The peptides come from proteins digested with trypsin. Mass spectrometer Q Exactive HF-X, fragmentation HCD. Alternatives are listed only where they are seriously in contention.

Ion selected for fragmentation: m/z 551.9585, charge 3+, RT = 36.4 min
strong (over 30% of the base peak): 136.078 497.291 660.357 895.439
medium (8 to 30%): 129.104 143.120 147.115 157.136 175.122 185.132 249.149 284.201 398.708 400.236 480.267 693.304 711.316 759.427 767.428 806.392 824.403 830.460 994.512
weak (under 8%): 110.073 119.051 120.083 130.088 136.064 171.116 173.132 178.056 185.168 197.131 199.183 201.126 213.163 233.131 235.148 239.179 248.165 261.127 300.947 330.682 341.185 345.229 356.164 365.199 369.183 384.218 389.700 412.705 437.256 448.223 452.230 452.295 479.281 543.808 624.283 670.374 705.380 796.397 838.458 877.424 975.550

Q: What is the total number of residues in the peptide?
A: 16 residues in total.

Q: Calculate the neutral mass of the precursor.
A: It is 1652.854 Da, since (m/z − 1.00728) × 3 gives that value.

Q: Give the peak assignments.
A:
110.073,imm. H
136.078,imm. Y
143.120,int(AV-28)
157.136,int(IA-28)
171.116,int(AV)
173.132,int(SI-28)
175.122,y1
185.132,int(IA)
201.126,int(SI)
233.131,int(YP-28)
249.149,y4^2
261.127,int(YP)
284.201,int(IAV)
330.682,y5^2
356.164,b8^2
365.199,b4
400.236,y3
412.705,b9^2
448.223,b10^2
452.230,b5
479.281,y4-18
480.267,y4-17
497.291,y4
624.283,b7
660.357,y5
693.304,b8-18
711.316,b8
759.427,y6
806.392,b9-18
824.403,b9
830.460,y7
877.424,b10-18
895.439,b10
994.512,b11

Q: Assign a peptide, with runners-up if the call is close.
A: AGVHSGDSIAVYPPQR
Conf.: 0.99